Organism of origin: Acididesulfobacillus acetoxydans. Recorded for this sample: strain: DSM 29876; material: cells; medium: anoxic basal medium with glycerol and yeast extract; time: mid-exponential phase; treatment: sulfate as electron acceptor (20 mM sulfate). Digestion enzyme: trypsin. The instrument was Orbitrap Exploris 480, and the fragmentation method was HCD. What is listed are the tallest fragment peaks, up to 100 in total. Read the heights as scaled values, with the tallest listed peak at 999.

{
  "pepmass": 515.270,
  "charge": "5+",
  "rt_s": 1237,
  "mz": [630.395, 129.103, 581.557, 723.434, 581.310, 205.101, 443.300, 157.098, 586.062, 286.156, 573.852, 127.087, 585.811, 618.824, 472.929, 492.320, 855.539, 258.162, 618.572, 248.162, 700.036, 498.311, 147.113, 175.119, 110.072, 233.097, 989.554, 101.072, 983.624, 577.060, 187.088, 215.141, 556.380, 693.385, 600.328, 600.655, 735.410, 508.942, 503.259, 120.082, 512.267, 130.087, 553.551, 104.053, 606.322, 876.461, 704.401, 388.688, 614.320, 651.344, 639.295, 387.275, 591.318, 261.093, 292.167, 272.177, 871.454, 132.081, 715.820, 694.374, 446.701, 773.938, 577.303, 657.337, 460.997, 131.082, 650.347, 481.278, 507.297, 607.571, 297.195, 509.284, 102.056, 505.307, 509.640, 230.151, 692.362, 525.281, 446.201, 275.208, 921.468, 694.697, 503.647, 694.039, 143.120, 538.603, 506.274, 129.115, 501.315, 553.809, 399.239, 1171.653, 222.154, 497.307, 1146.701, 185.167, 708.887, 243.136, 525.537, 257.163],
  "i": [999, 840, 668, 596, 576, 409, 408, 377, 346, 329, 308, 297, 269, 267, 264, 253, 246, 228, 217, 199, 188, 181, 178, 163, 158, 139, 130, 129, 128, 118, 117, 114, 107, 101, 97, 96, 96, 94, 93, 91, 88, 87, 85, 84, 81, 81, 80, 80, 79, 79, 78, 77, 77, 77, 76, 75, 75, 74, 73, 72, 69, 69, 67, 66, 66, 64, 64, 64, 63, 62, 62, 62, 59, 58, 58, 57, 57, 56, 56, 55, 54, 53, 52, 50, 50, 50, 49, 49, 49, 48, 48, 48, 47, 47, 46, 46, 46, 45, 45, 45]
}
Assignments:
m/z 102.056: immonium E
m/z 104.053: immonium M
m/z 110.072: immonium H
m/z 120.082: immonium F
m/z 129.103: y1-H2O+
m/z 129.115: immonium R
m/z 130.087: y1-NH3+
m/z 147.113: y1+
m/z 205.101: a2+
m/z 230.151: y2-H2O+
m/z 233.097: b2+
m/z 248.162: y2+
m/z 388.688: y6++
m/z 446.201: y7++
m/z 538.603: y13+++
m/z 581.310: y14+++
m/z 614.320: y15+++
m/z 639.295: y5+
m/z 657.337: y16+++
m/z 700.036: y17+++
m/z 871.454: y14++
Best hit: TMEIKEVKLRPNIEDHDFETK
Estimated probability: 99%
Mods: none
Calculated mass: 2571.3003 Da
Explained intensity: 25%
Bond coverage: 11 of 20
Protein match: Translation initiation factor IF-3 (infC, A0A8S0XAJ7)
Position in protein: 67-87
Observed mass: 2571.314 Da
Further peaks fit a co-eluting peptide: VWIYKGEILPAKK, 3+, precursor 515.65. Ions: y2+ 275.208, b2+ 286.156, b3+ 399.239, y4+ 443.300, y5+ 556.380, y8+ 855.539, b7+ 876.461, y9+ 983.624, b8+ 989.554, y10+ 1146.701